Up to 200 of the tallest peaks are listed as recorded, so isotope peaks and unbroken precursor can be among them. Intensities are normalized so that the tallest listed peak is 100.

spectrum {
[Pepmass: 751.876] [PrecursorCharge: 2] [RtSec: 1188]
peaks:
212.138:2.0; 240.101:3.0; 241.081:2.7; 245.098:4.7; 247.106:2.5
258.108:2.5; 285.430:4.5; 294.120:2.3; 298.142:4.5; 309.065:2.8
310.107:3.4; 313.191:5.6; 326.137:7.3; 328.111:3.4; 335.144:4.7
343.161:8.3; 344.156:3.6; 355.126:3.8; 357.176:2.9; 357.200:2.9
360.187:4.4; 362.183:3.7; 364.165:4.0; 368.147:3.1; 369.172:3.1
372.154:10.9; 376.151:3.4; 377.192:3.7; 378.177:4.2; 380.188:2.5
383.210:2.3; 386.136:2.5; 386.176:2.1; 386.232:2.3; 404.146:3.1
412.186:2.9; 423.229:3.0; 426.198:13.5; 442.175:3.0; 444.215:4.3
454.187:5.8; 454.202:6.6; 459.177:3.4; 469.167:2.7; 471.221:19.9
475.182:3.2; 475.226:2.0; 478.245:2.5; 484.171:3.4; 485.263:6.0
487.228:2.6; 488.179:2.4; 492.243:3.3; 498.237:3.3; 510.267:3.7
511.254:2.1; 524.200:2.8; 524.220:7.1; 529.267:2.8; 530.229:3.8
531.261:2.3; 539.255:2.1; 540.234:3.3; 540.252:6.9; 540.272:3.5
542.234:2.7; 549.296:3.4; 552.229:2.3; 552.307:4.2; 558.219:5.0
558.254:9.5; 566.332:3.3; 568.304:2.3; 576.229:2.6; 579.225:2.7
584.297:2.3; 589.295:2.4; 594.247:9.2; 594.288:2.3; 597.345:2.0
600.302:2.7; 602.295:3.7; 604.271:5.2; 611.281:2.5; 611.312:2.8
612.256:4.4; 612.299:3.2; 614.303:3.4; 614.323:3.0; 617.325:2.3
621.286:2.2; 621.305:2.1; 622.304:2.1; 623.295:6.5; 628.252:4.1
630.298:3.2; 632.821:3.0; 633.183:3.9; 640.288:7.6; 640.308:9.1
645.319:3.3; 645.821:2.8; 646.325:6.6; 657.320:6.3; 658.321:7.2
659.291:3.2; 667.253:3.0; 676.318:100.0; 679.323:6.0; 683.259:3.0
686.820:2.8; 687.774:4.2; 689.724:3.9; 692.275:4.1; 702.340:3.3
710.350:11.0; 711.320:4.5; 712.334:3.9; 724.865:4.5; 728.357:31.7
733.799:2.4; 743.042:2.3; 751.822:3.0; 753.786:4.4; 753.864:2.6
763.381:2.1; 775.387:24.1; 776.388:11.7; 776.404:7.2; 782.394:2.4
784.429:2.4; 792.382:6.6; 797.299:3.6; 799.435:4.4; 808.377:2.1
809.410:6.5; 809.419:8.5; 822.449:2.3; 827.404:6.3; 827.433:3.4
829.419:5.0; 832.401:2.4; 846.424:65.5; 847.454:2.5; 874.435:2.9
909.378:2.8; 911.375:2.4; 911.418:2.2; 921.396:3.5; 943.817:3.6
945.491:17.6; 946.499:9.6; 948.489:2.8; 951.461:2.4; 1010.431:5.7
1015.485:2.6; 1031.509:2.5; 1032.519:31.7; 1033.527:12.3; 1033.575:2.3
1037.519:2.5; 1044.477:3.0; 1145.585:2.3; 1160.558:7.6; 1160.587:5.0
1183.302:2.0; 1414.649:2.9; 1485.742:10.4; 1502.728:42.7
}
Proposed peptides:
- VNEQSVAVGQNMAR | 0.99
Modified residues: none
Chemical formula: C60H103N21O22S
Calculated monoisotopic mass: 1501.7307 Da
Protein match: Hypothetical transglycosylase (BruAb2_0070, Q57A13)
Protein positions: 97-110
Species: Brucella abortus
Precursor neutral mass: 1501.737 Da
Residues whose order the peaks leave open: G9-N11, M12-R14
Matched peaks: y6 676.318 | y8 846.424 | b7 728.357 | y10 1032.519 | y7 775.387 | b4 471.221 | y9 945.491 | y10 isotope 1033.527 | y7 isotope 776.388 | b7-H2O 710.350 | internal-NEQ 372.154 | y9 isotope 946.499 | b5 558.254 | b8-H2O 809.419 | b3 343.161 | b6-NH3 640.288 | b3-NH3 326.137 | b6 657.320 | b4-NH3 454.187 | y11 1160.587 | b7-NH3 711.320 | a8 799.435 | y3 377.192 | b8 827.433 | b5-H2O 540.234 | y12++ 645.319 | y13++ 702.340 | y6-NH3 659.291 | y12++ isotope 645.821 | y10-NH3 1015.485 | internal-EQ 258.108

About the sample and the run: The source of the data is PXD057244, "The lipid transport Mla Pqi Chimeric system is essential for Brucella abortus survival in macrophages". The origin of the sample is Brucella abortus. Experimental condition: material: cell lysate; extract: Strep-tag affinity pull-down of MpcA (MagStrep XT beads). Protein cleavage by trypsin. MS/MS acquired on timsTOF Pro.